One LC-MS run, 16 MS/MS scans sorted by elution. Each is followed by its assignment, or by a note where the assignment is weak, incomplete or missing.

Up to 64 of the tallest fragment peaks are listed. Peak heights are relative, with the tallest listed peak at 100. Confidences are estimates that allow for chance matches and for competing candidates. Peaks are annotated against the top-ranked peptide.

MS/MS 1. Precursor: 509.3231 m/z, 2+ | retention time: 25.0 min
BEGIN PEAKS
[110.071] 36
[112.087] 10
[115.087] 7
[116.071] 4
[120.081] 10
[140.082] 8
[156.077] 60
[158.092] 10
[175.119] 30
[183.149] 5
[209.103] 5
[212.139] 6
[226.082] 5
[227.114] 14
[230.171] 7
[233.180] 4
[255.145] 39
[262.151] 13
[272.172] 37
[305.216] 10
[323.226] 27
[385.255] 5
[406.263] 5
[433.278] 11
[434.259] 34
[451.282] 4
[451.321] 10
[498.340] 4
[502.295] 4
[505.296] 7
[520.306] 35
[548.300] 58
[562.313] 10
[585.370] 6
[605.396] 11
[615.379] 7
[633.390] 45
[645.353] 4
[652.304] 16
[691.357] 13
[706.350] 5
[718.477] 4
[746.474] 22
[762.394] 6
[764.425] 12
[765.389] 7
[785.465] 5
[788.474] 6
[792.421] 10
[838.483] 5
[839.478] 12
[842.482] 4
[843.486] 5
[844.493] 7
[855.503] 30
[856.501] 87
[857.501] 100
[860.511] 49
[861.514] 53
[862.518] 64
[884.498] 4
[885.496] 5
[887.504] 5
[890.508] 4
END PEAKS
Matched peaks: no assignments
Top candidate: no peptide assigned

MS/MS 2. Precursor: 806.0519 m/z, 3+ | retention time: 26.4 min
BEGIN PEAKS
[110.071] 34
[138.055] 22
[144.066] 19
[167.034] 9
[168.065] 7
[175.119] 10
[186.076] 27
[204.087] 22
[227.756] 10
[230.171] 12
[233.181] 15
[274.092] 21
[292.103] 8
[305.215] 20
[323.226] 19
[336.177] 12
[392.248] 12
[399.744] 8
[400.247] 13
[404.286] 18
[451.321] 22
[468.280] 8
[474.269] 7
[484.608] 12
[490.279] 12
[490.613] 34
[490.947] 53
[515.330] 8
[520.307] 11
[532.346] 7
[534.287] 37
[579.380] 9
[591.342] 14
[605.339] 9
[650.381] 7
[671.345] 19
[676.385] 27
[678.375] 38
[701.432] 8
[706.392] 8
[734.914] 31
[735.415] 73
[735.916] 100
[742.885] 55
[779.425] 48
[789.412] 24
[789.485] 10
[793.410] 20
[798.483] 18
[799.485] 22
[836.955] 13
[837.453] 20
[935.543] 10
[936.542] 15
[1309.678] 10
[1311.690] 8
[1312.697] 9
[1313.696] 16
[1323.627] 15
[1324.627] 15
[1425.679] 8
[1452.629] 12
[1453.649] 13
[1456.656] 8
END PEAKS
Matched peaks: no assignments
Top candidate: no reliable match

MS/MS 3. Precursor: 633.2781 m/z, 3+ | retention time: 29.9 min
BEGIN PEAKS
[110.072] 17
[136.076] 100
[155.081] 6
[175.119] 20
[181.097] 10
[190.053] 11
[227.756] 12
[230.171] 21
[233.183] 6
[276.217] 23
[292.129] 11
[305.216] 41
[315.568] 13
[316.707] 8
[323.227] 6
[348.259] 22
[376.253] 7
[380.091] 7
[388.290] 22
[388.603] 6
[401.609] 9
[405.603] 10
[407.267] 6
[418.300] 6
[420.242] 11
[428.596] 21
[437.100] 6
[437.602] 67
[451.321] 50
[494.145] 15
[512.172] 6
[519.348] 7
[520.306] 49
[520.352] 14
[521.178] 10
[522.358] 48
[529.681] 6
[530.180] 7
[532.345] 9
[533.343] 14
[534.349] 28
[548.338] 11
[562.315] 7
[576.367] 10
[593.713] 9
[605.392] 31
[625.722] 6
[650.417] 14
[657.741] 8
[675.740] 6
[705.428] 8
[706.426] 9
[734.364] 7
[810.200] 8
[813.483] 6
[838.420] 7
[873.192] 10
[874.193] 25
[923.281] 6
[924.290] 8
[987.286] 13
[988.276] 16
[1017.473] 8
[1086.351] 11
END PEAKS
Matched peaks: no assignments
Top candidate: not identified

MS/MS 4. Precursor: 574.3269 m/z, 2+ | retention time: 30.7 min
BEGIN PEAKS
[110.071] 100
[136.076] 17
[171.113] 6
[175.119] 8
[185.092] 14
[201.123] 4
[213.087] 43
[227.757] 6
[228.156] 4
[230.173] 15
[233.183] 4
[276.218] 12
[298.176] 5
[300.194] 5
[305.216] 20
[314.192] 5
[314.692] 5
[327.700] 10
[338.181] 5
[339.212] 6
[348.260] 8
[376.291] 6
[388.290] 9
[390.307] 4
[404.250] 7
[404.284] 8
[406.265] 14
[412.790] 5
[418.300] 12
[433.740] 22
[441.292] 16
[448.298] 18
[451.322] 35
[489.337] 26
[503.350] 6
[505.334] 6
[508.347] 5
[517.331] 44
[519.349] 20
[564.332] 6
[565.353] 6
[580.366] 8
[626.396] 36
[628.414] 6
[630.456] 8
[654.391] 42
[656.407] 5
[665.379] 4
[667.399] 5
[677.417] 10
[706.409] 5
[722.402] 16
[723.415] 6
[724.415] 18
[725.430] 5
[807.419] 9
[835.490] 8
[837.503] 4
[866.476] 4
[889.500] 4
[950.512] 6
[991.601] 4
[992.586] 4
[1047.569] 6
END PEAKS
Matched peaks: no assignments
Top candidate: no confident match

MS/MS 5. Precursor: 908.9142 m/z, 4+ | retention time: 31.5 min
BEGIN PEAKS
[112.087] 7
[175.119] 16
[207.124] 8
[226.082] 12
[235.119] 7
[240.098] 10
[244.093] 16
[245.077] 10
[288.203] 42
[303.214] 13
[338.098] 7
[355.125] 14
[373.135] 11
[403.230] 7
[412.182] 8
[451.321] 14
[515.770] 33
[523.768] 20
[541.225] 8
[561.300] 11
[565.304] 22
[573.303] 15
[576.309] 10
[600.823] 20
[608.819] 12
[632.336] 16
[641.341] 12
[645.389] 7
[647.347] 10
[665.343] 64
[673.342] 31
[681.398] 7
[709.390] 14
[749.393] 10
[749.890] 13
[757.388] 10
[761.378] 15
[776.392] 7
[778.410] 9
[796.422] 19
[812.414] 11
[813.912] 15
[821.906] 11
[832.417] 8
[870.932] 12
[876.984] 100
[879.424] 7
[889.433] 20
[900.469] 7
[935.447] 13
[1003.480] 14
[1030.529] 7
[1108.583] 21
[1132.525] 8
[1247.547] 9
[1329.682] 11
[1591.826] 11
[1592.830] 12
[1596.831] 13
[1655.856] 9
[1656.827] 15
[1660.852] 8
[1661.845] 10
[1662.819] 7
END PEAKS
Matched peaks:
y1: 175.12
y2: 288.20
y3: 403.23
y5: 561.30
y6: 632.34
y7: 761.38
y8: 832.42
y9: 889.43
y10: 1003.48
y11: 1132.53
y12: 1247.55
b5: 796.42
b7: 1030.53
b7++: 515.77
b8++: 565.30
b9++: 600.82
b10: 1329.68
b10++: 665.34
b12++: 757.39
b13++: 821.91
b5-H2O: 778.41
int(ENE-H2O): 355.13
int(ENE): 373.14
imm(R-NH3): 112.09
Top candidate: [+304.2071]-TAMSTPHVAEP[+15.9949]AENEQDEQDENGAEASADLR (0.80); [+304.2071]-TAM[+15.9949]STPHVAEPAENEQDEQDENGAEASADLR (0.15)
Too few site-determining ions to place the modification firmly.

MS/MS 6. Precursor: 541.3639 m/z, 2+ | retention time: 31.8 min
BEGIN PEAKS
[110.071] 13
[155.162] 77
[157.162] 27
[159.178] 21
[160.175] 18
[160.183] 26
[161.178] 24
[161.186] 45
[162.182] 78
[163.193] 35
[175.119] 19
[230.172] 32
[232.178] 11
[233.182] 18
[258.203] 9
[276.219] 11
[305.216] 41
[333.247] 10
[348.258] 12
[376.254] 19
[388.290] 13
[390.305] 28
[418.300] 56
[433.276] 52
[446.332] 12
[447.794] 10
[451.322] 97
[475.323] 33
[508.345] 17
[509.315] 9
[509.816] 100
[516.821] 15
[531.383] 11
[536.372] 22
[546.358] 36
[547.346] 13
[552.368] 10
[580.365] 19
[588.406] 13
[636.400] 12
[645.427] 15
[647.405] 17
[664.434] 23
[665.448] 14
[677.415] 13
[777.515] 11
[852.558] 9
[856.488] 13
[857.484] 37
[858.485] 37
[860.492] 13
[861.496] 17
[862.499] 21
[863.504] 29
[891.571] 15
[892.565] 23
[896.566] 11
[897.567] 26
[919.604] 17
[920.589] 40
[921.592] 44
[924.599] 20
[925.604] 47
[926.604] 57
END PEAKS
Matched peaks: no assignments
Top candidate: unidentified

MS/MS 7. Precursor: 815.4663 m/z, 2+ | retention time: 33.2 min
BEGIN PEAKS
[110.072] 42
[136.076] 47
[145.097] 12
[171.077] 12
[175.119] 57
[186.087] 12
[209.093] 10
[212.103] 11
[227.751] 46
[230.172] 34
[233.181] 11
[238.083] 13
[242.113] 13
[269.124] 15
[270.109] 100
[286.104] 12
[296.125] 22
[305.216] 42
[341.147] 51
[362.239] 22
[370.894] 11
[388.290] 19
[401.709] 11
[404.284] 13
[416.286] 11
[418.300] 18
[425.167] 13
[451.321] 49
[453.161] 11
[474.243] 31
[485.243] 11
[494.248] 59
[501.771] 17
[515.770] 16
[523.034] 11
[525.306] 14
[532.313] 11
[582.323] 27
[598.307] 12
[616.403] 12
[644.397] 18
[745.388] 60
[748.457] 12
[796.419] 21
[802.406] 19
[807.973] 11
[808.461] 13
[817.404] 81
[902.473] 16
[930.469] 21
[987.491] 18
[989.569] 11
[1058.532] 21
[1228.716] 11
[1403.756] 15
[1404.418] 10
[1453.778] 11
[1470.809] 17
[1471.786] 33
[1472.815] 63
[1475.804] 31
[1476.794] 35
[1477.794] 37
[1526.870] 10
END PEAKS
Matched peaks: no assignments
Top candidate: unidentified

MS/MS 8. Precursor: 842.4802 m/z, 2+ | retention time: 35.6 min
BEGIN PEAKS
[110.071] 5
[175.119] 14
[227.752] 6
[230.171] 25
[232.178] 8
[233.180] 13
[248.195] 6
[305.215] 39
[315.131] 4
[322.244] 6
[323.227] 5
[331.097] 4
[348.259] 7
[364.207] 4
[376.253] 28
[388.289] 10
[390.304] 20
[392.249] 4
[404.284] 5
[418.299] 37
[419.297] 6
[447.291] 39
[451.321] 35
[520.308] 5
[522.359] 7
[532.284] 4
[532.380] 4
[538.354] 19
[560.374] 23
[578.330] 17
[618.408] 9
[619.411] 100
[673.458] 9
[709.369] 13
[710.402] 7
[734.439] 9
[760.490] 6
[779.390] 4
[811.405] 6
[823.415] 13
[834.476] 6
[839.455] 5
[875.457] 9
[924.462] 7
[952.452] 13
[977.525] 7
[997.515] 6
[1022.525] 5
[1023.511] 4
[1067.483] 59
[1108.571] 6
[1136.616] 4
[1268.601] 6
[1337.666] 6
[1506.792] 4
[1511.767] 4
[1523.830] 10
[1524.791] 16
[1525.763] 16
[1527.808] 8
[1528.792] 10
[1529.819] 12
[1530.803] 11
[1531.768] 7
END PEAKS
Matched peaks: no assignments
Top candidate: not identified
Part of the spectrum fits: [+304.2071]-IC[+57.0215]MNEDPAK[+304.2071] (2+, m/z 843.45): y1 451.32, y2 522.36, b2 578.33, y3 619.41, b3 709.37, y4 734.44, b4 823.42, b5 952.45, y6 977.53, b6 1067.48, y8 1268.60

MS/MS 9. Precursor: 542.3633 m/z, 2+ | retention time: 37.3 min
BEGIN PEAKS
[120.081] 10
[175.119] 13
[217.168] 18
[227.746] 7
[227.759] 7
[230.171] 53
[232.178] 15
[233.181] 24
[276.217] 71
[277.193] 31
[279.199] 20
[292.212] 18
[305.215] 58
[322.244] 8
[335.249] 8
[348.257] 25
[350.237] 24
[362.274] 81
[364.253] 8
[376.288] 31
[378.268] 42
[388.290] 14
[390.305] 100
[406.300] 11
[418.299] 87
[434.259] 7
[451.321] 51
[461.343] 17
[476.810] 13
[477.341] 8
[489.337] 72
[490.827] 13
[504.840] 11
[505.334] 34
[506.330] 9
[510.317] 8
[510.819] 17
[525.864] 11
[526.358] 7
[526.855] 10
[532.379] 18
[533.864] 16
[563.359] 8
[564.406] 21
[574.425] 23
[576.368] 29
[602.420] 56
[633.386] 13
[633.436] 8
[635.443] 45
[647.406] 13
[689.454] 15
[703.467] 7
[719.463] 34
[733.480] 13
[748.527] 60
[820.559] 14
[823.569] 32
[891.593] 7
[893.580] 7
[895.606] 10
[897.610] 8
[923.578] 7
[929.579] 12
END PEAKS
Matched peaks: no assignments
Top candidate: no reliable match

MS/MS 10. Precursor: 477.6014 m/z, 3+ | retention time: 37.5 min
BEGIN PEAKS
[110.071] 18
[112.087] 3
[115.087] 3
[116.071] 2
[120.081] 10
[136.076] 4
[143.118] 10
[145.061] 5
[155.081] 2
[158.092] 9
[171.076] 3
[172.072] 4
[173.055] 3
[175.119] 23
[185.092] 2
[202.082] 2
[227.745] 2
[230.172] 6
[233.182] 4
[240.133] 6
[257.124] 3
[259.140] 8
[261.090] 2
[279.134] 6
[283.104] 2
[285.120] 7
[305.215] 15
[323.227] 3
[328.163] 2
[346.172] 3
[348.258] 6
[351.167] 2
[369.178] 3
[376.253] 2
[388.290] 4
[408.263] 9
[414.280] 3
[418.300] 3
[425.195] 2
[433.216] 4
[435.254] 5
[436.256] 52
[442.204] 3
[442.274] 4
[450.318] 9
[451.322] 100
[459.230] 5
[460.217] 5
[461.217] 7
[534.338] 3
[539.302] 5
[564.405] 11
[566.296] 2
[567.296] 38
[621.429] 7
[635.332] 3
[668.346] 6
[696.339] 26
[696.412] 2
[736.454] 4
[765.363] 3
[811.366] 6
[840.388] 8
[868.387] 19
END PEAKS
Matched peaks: no assignments
Top candidate: none found

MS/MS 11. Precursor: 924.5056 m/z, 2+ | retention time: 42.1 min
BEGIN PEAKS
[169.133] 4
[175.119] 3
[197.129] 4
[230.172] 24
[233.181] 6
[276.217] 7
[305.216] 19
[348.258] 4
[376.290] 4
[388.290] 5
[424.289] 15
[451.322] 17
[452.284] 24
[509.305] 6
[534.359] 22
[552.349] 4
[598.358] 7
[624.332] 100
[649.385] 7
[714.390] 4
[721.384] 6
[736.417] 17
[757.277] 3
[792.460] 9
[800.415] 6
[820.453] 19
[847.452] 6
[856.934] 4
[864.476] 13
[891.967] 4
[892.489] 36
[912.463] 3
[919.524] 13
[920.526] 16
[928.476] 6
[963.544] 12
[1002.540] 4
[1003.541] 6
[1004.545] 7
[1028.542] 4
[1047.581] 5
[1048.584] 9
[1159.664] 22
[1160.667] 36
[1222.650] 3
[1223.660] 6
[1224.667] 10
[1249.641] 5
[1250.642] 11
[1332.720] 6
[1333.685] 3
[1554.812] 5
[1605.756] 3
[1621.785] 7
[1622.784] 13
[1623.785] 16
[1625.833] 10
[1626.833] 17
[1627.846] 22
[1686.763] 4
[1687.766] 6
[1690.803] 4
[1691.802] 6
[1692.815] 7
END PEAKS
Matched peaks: no assignments
Top candidate: unassigned

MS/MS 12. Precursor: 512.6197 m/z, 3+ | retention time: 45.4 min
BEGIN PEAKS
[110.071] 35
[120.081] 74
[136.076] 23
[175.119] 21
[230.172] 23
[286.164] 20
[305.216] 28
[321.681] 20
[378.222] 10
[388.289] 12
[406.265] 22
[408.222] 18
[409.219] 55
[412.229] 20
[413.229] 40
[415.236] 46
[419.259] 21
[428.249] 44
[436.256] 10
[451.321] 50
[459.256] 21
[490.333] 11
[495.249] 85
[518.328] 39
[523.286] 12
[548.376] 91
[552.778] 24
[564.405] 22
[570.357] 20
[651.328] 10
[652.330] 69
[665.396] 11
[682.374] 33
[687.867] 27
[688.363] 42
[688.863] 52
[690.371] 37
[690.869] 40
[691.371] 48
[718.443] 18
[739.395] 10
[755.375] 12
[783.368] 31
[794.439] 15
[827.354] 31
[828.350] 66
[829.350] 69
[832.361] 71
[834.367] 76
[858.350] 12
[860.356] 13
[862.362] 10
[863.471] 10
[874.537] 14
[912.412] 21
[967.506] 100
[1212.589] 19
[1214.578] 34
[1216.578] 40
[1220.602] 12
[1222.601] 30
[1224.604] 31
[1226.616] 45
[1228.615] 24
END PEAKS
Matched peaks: no assignments
Top candidate: no confident match

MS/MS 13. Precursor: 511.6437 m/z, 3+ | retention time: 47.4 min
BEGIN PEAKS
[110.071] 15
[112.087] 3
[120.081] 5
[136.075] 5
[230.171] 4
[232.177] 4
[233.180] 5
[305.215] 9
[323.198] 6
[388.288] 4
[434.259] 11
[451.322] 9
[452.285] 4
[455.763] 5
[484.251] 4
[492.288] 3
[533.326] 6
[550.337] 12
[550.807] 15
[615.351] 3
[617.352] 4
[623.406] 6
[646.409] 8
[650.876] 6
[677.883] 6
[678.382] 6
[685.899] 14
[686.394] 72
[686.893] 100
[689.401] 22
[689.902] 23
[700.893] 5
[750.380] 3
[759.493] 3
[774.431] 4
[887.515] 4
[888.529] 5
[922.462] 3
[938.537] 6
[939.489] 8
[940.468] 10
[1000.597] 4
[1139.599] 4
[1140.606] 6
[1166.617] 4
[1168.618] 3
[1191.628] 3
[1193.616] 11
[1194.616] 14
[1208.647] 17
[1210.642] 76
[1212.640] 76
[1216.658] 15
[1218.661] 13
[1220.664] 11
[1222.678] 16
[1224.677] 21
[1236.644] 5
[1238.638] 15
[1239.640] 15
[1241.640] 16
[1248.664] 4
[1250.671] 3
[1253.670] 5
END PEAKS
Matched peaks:
y1: 451.32
y5: 887.52
y6: 1000.60
y7++: 550.34
b1: 434.26
b2: 533.33
b3: 646.41
y6-NH3++: 492.29
imm(H): 110.07
intact tag: 305.22
Top candidate: [+304.2071]-EVIPHMAK[+304.2071] (0.30); something unlisted (0.70)

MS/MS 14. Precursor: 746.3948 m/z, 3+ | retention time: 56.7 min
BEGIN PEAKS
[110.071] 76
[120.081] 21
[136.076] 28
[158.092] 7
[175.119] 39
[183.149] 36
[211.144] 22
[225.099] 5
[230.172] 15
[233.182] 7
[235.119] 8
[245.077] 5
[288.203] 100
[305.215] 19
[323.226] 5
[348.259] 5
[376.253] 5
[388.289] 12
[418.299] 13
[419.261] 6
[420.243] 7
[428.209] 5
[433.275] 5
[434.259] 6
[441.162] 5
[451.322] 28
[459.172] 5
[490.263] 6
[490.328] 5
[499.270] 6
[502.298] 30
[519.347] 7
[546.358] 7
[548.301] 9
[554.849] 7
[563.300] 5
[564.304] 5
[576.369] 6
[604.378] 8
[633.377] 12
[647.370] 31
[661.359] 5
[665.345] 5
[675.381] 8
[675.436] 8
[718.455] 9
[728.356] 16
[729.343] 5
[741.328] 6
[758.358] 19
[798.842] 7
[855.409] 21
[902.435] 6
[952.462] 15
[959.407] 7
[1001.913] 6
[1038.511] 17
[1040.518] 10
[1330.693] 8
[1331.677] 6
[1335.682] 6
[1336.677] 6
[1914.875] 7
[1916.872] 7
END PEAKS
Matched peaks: no assignments
Top candidate: unknown

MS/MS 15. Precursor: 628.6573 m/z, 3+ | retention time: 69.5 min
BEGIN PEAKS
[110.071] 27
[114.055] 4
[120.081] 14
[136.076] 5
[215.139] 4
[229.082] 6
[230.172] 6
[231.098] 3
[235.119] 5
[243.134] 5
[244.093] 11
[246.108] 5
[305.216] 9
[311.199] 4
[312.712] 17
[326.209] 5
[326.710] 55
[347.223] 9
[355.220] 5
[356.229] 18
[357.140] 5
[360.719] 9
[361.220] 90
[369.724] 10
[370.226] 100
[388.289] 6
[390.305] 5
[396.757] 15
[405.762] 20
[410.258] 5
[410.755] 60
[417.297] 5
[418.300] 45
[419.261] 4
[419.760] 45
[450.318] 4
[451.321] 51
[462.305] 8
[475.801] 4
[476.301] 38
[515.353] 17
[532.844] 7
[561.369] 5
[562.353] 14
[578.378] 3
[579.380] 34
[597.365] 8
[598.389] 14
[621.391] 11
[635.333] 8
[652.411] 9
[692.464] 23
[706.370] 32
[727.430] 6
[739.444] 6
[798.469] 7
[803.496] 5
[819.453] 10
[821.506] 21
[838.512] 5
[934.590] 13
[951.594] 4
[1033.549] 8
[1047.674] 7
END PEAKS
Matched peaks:
y1: 451.32
y2: 598.39
y3: 727.43
b1: 114.06
b2: 229.08
b3: 357.14
imm(F): 120.08
intact tag: 305.22
Top candidate: [+42.0106]-ADQLTEEQVTEFK[+304.2071] (0.45); something unlisted (0.55)

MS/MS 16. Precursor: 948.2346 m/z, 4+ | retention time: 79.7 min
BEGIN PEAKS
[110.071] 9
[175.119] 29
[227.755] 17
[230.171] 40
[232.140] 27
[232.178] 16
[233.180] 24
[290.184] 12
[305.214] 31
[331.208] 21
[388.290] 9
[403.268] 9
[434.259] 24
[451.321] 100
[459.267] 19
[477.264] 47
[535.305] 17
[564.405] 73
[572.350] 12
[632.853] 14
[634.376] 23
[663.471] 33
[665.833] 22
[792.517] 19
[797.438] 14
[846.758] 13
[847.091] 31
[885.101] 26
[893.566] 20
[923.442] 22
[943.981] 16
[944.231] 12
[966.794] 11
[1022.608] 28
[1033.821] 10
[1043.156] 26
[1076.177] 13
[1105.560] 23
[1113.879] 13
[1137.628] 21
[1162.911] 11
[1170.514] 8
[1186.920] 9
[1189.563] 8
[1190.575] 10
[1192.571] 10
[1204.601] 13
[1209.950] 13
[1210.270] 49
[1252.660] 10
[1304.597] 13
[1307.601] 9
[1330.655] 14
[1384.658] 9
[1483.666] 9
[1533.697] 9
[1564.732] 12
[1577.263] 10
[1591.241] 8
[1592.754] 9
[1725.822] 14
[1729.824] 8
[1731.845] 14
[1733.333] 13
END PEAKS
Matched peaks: no assignments
Top candidate: no peptide assigned

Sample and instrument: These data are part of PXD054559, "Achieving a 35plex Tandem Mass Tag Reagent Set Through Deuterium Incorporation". In terms of species, the sample is from Homo sapiens. Sample conditions: material: cells. Enzyme: trypsin. Fragmentation type: HCD.